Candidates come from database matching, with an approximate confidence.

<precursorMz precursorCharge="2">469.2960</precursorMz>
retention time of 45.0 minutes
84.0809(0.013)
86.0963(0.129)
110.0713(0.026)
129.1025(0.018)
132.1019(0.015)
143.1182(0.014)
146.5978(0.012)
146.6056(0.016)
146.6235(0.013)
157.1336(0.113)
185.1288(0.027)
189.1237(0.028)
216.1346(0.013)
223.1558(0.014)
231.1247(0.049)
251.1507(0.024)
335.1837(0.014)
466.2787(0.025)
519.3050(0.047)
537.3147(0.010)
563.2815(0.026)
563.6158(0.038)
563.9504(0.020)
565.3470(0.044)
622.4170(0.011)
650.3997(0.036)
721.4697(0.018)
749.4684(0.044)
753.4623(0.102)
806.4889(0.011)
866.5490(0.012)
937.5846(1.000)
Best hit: AISKHLVGL
Probability: 99%
Runners-up: none
Modifications: none; Elemental formula: C43H76N12O11; Theoretical neutral mass: 936.5757 Da; Precursor error: +1.9 ppm; Backbone bonds with an ion: 6 of 8; Protein match: Testis-expressed protein 10 (TEX10, Q9NXF1); Residues: 756-764; Protein's organism: Homo sapiens; Measured neutral mass: 936.577 Da; Residues the ladder does not order: S3-H5
Marked peaks: 84.0809 (K-NH3 immonium), 86.0963 (L/I immonium), 110.0713 (H immonium), 132.1019 (y1), 157.1336 (a2), 185.1288 (b2), 189.1237 (y2), 466.2787 (internal ISKH), 519.3050 (b5-H2O), 537.3147 (b5), 650.3997 (b6), 721.4697 (a7), 749.4684 (b7), 753.4623 (y7), 806.4889 (b8), 866.5490 (y8), 937.5846 (p)

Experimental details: Material from Homo sapiens was analysed. Experimental condition: run type: fraction series; strain: SK-N-MC expressing HLA-A*02:01; material: cells; health: Ewing sarcoma; treatment: untreated; extract: HLA class I peptides (bb7.2 immunoprecipitation); fraction: 9. The spectra come from peptides that were not subjected to protease digestion. Tandem mass spectra were obtained on Orbitrap Fusion.